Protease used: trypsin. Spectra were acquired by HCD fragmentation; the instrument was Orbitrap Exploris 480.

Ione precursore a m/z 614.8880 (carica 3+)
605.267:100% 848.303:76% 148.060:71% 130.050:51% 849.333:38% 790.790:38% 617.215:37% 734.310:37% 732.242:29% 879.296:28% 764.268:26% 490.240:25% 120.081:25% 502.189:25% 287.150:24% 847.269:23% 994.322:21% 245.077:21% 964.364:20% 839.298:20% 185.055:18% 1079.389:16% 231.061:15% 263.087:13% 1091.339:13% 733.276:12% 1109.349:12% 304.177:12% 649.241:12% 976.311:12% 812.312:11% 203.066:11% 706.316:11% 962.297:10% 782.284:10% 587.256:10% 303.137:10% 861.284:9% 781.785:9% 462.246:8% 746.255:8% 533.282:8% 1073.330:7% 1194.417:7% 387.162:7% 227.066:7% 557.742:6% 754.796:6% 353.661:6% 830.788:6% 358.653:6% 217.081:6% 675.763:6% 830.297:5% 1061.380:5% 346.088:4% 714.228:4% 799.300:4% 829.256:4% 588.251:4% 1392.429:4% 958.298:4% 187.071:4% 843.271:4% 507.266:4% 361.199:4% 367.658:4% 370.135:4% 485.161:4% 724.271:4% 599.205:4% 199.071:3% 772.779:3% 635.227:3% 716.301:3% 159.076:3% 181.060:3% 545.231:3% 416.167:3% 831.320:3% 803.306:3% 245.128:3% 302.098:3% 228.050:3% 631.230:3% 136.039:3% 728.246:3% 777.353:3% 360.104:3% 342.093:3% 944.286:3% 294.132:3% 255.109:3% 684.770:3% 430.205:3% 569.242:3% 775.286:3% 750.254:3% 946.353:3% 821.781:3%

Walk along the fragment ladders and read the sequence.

A precursor at m/z 614.8880 with charge 3+ means a neutral mass of 1841.642 Da.

y series (read from the C-terminus; start 19.018, water plus a proton):
y1 148.060: +129.042 = E
y2 263.087: +115.027 = D
y? 649.241: +386.154 = a gap (residues unknown)
y? 764.268: +115.027 = D
y? 879.296: +115.028 = D
y? 994.322: +115.026 = D
y? 1109.349: +115.027 = D
End of the y ladder to MH+: 733.30 = a gap (residues unknown)

b series | from N-terminus | start H+ (1.007):
b2 304.177: +303.170 = maybe F + R; order not shown
b3 361.199: +57.022 = G
b4 490.240: +129.041 = E
b5 605.267: +115.027 = D
b6 734.310: +129.043 = E
b7 849.333: +115.023 = D
b8 964.364: +115.031 = D
b9 1079.389: +115.025 = D
b10 1194.417: +115.028 = D

The steps fix [303.170]GEDEDDDD[386.154]DE, where a mass stands for residues that they leave open.

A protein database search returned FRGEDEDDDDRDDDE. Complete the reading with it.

303.170 = FR (calculated 303.170)
386.154 = RDD (calculated 386.155)
The peptide's calculated mass is 1841.646 Da.

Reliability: 0.98
Fragment ions: {"b5": 605.27, "b14^2": 848.30, "y1": 148.06, "y1-H2O": 130.05, "b7": 849.33, "b13^2": 790.79, "b6": 734.31, "y7": 879.30, "y6": 764.27, "b4": 490.24, "immonium F": 120.08, "DDDR internal": 502.19, "b2-NH3": 287.15, "y8": 994.32, "y2-H2O": 245.08, "b8": 964.36, "b14-H2O^2": 839.30, "b9": 1079.39, "DD internal": 231.06, "y2": 263.09, "y9-H2O": 1091.34, "b12^2": 733.28, "y9": 1109.35, "b2": 304.18, "y5": 649.24, "y8-H2O": 976.31, "DD-CO internal": 203.07, "a6": 706.32, "b13-H2O^2+i": 782.28, "b5-H2O": 587.26, "b5^2": 303.14, "y7-H2O": 861.28, "b13-H2O^2": 781.79, "a4": 462.25, "y6-H2O": 746.26, "b10": 1194.42, "DDR internal": 387.16, "b6-H2O^2": 358.65, "b11^2": 675.76, "b9-H2O": 1061.38, "DDD internal": 346.09, "GE internal": 187.07, "b3": 361.20, "b6^2": 367.66, "b12-H2O^2": 724.27, "b6-H2O": 716.30, "GE-CO internal": 159.08, "b7-H2O^2": 416.17, "b7-H2O": 831.32, "GED internal": 302.10, "y5-H2O": 631.23, "y3-H2O": 360.10, "b5-H2O^2": 294.13, "b8-H2O": 946.35}